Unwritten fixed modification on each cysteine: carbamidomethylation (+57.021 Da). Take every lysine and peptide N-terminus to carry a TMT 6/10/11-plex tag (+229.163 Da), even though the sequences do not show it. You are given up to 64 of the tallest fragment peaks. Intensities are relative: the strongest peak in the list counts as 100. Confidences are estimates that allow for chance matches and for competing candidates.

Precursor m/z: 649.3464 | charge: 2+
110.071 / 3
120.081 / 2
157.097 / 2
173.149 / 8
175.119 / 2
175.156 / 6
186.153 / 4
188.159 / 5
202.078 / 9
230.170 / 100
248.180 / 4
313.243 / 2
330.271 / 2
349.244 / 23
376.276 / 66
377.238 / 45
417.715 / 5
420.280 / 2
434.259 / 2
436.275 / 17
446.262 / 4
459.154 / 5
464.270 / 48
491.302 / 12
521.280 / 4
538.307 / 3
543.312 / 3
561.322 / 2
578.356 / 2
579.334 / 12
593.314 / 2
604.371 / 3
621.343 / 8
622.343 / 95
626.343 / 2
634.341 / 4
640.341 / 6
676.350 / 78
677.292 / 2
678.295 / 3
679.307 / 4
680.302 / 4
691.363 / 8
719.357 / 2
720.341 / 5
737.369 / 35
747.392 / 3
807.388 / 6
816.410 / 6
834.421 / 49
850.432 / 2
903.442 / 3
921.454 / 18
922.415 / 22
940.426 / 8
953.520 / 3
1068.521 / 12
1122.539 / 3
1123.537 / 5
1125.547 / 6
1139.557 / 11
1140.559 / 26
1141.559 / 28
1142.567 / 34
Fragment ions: [(376.276, "y1"), (491.302, "y2"), (622.343, "y3"), (737.369, "y4"), (834.421, "y5"), (417.715, "y5^2"), (921.454, "y6"), (377.238, "b1"), (464.270, "b2"), (561.322, "b3"), (676.350, "b4"), (807.388, "b5"), (922.415, "b6"), (719.357, "y4-H2O"), (720.341, "y4-NH3"), (816.410, "y5-H2O"), (903.442, "y6-H2O"), (446.262, "b2-H2O"), (543.312, "b3-H2O"), (349.244, "a1"), (436.275, "a2"), (640.341, "precursor-H2O^2"), (459.154, "int PN(deam)MD"), (120.081, "imm F"), (230.170, "intact tag")]
Hits:
#1 FSPN(deam)MDK	secure
PTMs: deamidation on N4
Calculated mass: 1296.6790 Da
Share of listed intensity explained: 72%
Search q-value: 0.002
Measured neutral mass: 1296.678 Da
Residues the ladder does not order: none

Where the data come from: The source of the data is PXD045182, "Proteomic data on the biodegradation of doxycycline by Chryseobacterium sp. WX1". Taxon: Chryseobacterium sp. P567. Cleavage enzyme: trypsin. Spectra were recorded on Orbitrap Exploris 480 using HCD fragmentation.